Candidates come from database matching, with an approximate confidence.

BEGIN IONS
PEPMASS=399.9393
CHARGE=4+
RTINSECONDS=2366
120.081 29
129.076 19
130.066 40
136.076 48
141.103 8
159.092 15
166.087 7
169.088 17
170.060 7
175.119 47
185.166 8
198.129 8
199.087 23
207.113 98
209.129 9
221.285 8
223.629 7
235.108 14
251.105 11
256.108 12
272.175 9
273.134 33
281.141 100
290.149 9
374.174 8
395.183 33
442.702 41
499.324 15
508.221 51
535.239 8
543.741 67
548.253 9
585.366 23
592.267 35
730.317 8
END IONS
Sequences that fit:
#1 NWLPAMHADDRDR [0.99]
Monoisotopic mass: 1595.7263 Da
Error: +1.1 ppm
Share of listed intensity explained: 51%
Taxon: Brucella abortus
Neutral mass: 1595.728 Da
Stretches of unproven order: N1-L3, A8-D9
Fragment assignments:
175.119 y1+
290.149 y2+
223.629 y3++
281.141 y4++
374.174 y6++
442.702 y7++
508.221 y8++
543.741 y9++
592.267 y10++
395.183 y10+++
730.317 y6-NH3+
273.134 a2+
159.092 immonium W

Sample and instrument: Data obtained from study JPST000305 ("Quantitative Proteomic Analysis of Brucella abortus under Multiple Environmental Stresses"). Sample source (organism): Brucella abortus. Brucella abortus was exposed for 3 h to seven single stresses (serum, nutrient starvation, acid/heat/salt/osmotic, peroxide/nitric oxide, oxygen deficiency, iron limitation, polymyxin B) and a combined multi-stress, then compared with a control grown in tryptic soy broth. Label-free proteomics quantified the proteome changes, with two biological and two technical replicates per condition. The sample: strain: 104-M; material: cells. The peptides come from proteins digested with trypsin. MS instrument: Q Exactive.